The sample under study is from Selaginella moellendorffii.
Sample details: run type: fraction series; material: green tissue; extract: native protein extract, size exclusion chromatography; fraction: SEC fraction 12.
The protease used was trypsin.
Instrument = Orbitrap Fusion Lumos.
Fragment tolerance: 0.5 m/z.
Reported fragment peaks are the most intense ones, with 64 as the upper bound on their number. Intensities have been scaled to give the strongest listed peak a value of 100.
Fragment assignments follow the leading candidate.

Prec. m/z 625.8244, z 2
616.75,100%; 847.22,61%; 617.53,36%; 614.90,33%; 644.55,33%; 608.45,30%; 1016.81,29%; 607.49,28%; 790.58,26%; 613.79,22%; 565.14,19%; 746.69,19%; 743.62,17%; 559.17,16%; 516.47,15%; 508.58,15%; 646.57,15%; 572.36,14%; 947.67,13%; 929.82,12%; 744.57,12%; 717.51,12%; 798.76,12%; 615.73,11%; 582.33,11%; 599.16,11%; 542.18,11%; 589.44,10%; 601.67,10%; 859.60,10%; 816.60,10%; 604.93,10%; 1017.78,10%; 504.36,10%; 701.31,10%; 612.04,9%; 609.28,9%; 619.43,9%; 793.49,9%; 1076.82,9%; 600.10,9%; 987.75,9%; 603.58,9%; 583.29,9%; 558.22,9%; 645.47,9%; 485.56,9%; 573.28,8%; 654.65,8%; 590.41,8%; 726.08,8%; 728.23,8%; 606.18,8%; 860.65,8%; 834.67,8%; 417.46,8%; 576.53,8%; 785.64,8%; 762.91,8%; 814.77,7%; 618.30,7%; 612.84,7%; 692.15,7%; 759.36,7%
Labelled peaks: 417.46 [y3 +LER], 516.47 [y4 +V], 644.55 [y5 +Q], 743.62 [y6 +V], 814.77 [y7 +A], 929.82 [y8 +D], 1016.81 [y9 +S], 607.49 [b6], 834.67 [b8 +QV], 947.67 [b9 +L], 1076.82 [b10 +E], 589.44 [b6-H2O], 717.51 [b7-H2O], 816.60 [b8-H2O], 616.75 [prec-H2O^2], 645.47 [y5 13C], 1017.78 [y9 13C]
Likeliest peptide: SFSDAVQVLER
Confidence: high
Formula: C54H87N15O19
Matched intensity: 35%
Protein's organism: Selaginella moellendorffii
Neutral mass: 1249.634 Da
Order taken from the database: S1-F2